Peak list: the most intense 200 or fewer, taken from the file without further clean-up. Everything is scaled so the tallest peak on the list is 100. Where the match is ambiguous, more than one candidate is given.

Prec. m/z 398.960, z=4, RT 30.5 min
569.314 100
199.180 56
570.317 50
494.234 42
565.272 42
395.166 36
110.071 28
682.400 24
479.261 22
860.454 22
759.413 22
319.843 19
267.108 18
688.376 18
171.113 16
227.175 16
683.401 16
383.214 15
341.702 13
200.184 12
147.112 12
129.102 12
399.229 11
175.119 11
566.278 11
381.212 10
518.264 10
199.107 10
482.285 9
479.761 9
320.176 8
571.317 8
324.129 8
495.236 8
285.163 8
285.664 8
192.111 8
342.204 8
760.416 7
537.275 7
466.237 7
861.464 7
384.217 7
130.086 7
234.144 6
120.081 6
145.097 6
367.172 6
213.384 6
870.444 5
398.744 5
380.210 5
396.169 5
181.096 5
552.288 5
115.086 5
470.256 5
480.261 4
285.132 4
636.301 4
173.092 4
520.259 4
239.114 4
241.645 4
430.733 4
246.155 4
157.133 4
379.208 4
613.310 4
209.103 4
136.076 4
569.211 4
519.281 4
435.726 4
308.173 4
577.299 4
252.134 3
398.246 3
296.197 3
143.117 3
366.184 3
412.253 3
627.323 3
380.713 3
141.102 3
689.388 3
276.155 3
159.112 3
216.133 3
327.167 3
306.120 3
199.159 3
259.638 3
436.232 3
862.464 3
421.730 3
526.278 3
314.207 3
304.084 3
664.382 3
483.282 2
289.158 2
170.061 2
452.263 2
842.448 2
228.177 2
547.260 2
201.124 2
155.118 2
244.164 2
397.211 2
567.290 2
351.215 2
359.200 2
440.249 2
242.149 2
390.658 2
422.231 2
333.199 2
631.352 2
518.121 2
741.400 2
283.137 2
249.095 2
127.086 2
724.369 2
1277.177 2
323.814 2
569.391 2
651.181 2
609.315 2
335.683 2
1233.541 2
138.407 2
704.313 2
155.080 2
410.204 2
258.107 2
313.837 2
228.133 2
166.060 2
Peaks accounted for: 147.112 y1; 234.144 y2; 381.212 y3; 259.638 y4++; 631.352 y5; 688.376 y6; 759.413 y7; 380.210 y7++; 860.454 y8; 430.733 y8++; 479.261 y9++; 319.843 y9+++; 267.108 b2; 324.129 b3; 395.166 b4; 494.234 b5; 565.272 b6; 283.137 b6++; 129.102 y1-H2O; 130.086 y1-NH3; 216.133 y2-H2O; 335.683 y6-H2O++; 741.400 y7-H2O; 842.448 y8-H2O; 421.730 y8-H2O++; 470.256 y9-H2O++; 249.095 b2-H2O; 306.120 b3-H2O; 547.260 b6-H2O; 239.114 a2; 367.172 a4; 466.237 a5; 537.275 a6; 143.117 int AV-CO; 145.097 int TA-CO; 155.080 int TA-H2O; 171.113 int AV; 173.092 int TA; 181.096 int PT-H2O; 199.107 int PT; 228.133 int GAV; 242.149 int AVA; 258.107 int EGA; 285.132 int HF; 308.173 int GLH; 327.167 int PTAG; 379.208 int AGLH; 440.249 int PTAGL; 110.071 immonium H; 120.081 immonium F; 320.176 y9+++ iso1; 380.713 y7++ iso1; 396.169 b4 iso1; 422.231 y8-H2O++ iso1; 479.761 y9++ iso1; 480.261 y9++ iso2; 495.236 b5 iso1; 566.278 b6 iso1; 760.416 y7 iso1; 861.464 y8 iso1; 862.464 y8 iso2
Hits:
1. HEGAVAAPTAGLHFSK - 99%
Share of listed intensity explained: 48%
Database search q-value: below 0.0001
Neutral mass: 1591.811 Da

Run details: The material is from Maribacter sp. MAR_2009_72. Recorded for this sample: strain: MAR_2009_72 (DSM 29384); material: cells; medium: HaHa_100V with 0.3 g/L casamino acids; treatment: galactose; dose: 2 g/L; time: harvest at OD600 0.25. Digestion enzyme: trypsin. Spectra from Q Exactive HF, fragmentation method HCD.